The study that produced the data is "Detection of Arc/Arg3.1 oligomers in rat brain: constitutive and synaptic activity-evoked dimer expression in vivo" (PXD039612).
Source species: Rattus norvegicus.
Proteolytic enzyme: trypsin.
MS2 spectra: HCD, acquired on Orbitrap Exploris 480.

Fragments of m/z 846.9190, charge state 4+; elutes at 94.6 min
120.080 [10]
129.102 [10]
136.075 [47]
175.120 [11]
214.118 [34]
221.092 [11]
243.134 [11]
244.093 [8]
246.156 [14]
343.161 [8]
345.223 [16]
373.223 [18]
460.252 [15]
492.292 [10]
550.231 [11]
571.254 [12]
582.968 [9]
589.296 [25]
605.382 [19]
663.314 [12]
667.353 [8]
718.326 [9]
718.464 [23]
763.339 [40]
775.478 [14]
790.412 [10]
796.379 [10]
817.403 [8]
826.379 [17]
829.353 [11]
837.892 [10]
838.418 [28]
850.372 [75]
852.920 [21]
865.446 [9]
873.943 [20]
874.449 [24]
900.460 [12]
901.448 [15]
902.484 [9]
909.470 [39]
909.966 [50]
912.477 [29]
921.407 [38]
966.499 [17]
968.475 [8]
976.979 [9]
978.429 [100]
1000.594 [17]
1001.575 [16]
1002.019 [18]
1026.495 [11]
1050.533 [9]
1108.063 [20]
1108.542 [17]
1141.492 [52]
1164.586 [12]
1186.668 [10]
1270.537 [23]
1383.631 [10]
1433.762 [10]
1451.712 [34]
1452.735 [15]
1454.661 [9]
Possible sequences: {"ILGAHILGPGAGEM[Oxidation]VNEAALALEYGASC[Propionamide]EDVAR": "highly likely"}
Chemical formula: C145H234N40O49S2; Intensity explained: 68%; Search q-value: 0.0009; Source protein: Dihydrolipoyl dehydrogenase, mitochondrial (Dld, Q6P6R2); Residues: 450-482; Taxon: Rattus norvegicus; Precursor neutral mass: 3383.647 Da
Peak assignments: 136.08 (imm Y); 175.12 (y1); 214.12 (int. VN); 221.09 (int. YG); 243.13 (int. LE); 244.09 (int. NE); 246.16 (y2); 343.16 (int. VNE); 345.22 (y3); 460.25 (y4); 492.29 (b5); 571.25 (y10 2+); 589.30 (y5); 605.38 (b6); 667.35 (b14 2+); 718.46 (b7); 763.34 (y6); 775.48 (b8); 838.42 (b17 2+); 850.37 (y7); 865.45 (b18-NH3 2+); 873.94 (b18 2+); 874.45 (b18 2+ M+1); 900.46 (b19-H2O 2+); 909.47 (b19 2+); 909.97 (b19 2+ M+1); 921.41 (y8); 978.43 (y9); 1000.59 (b11); 1026.50 (y19 2+); 1141.49 (y10); 1186.67 (b13); 1270.54 (y11); 1383.63 (y12); 1454.66 (y13)